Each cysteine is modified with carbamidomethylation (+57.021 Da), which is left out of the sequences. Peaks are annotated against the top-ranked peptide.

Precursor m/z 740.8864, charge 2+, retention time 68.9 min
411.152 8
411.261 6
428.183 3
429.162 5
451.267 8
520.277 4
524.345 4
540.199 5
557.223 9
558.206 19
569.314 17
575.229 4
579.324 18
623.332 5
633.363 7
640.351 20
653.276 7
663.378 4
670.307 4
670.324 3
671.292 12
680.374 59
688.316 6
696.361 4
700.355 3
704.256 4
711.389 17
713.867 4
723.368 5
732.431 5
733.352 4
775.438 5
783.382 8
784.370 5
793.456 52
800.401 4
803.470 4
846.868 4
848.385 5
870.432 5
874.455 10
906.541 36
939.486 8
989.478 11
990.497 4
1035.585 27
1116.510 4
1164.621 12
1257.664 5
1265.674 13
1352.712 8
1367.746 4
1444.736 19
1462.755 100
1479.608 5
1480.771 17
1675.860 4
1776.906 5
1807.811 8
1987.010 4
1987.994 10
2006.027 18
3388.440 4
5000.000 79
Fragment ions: 451.267 = y3+ +YLR | 579.324 = y4+ +Q | 680.374 = y5+ +T | 793.456 = y6+ +L | 906.541 = y7+ +L | 1035.585 = y8+ +E | 1164.621 = y9+ +E | 1265.674 = y10+ +T | 1352.712 = y11+ +S | 575.229 = b5+ | 688.316 = b6+ +L | 775.438 = y6-H2O+ | 428.183 = b4-H2O+ | 429.162 = b4-NH3+ | 557.223 = b5-H2O+ | 558.206 = b5-NH3+ | 670.307 = b6-H2O+ | 671.292 = b6-NH3+ | 783.382 = b7-H2O+ | 784.370 = b7-NH3+ | 1480.771 = precursor+
Suggested sequence: QSTEELLTQYLR
Est. probability: 99%
Modifications: none
Formula: C64H105N17O23
Error: +0.9 ppm
Observed mass: 1479.758 Da
Order not shown by the fragments: Y10-R12
Likely interfering peptide: LVQTTNIEKEEEAVIIEMK (3+, m/z 739.73): 520.277 = y4+ | 633.363 = y5+ | 732.431 = y6+ | 803.470 = y7+

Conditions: The sample material stems from Adineta vaga. Conditions of this sample: material: whole animal soluble protein extract. Peptides were generated by digestion with trypsin. Acquisition was done on timsTOF Pro.